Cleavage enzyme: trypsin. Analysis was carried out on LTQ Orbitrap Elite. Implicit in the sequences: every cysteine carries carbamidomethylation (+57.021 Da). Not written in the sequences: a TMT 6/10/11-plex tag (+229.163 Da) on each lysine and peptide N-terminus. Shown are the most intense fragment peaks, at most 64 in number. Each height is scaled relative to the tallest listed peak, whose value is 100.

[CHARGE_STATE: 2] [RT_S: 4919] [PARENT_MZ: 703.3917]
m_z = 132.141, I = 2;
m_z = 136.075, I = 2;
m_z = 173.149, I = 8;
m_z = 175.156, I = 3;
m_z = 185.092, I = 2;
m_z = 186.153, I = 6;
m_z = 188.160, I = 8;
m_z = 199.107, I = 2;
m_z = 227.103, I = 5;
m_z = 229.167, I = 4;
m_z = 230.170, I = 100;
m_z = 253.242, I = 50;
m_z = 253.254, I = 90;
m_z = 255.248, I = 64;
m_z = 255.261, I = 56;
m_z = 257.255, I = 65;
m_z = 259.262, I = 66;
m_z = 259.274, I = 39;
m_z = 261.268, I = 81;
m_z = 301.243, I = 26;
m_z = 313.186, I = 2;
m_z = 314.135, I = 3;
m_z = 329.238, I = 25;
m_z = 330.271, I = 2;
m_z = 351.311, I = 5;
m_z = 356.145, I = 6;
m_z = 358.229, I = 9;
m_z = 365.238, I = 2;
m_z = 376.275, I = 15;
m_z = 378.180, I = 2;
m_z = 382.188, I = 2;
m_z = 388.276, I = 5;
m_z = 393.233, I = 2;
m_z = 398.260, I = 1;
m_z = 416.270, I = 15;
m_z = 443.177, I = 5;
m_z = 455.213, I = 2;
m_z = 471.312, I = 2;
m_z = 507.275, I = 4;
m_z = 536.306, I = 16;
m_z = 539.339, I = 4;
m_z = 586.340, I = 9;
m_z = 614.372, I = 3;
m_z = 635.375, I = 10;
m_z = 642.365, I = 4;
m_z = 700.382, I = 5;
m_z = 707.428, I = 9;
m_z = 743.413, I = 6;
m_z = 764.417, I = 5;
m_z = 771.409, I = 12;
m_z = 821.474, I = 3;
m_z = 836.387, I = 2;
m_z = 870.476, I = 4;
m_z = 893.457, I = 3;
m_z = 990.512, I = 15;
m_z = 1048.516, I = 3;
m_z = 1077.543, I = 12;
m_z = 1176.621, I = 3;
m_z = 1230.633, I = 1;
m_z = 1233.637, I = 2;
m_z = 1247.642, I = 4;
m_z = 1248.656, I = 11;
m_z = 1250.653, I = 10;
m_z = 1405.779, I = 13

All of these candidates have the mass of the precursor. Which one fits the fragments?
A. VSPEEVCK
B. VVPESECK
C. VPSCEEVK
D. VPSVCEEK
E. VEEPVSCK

The answer is A. The counts of b and y ions that match are 12 for A, 5 for B, 4 for C, 4 for D and 5 for E.

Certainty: 99%
Fragment matches:
- 230.170: whole tag
- 301.243: a1+
- 329.238: b1+
- 376.275: y1+
- 388.276: a2+
- 398.260: b2-H2O+
- 416.270: b2+
- 536.306: y2+
- 614.372: a4+
- 635.375: y3+
- 642.365: b4+
- 743.413: a5+
- 764.417: y4+
- 771.409: b5+
- 870.476: b6+
- 893.457: y5+
- 990.512: y6+
- 1077.543: y7+
- 1405.779: p+